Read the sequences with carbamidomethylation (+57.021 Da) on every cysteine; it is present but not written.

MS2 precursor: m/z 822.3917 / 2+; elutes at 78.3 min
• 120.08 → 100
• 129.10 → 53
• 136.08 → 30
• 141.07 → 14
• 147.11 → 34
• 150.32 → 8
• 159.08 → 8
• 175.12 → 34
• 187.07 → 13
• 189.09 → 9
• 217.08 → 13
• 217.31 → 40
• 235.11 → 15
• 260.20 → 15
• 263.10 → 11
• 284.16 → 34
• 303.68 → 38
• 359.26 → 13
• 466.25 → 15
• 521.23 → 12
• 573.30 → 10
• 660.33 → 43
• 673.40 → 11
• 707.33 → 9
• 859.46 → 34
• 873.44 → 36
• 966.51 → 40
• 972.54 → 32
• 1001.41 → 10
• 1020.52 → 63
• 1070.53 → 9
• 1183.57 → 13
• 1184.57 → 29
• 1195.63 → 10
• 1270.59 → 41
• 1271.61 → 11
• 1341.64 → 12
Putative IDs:
1. ADFDTQSEDYIVLK (0.90)
Modifications: none | Calculated monoisotopic mass: 1642.7726 Da | Error: -2.3 ppm | Explained intensity: 34%
Marked peaks: F immonium 120.08, y1-H2O+ 129.10, Y immonium 136.08, y1+ 147.11, a2+ 159.08, b2+ 187.07, y2+ 260.20, y3+ 359.26, y8+ 966.51, y10+ 1195.63
Probably mixed in: STLASYFNVSPETAR, charge 2, m/z 821.91; its peaks: y1+ 175.12, b2+ 189.09, y6+ 660.33, y8+ 873.44, y10+ 1183.57, y11+ 1270.59, y12+ 1341.64

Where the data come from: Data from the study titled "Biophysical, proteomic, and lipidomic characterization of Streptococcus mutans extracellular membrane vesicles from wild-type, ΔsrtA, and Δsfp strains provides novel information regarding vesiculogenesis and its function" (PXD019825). The analysed material came from Streptococcus mutans serotype C. Experimental condition: material: cytoplasmic membrane; medium: Terleckyj defined medium; genotype: wild type. Protease: trypsin. Spectra from Q Exactive HF.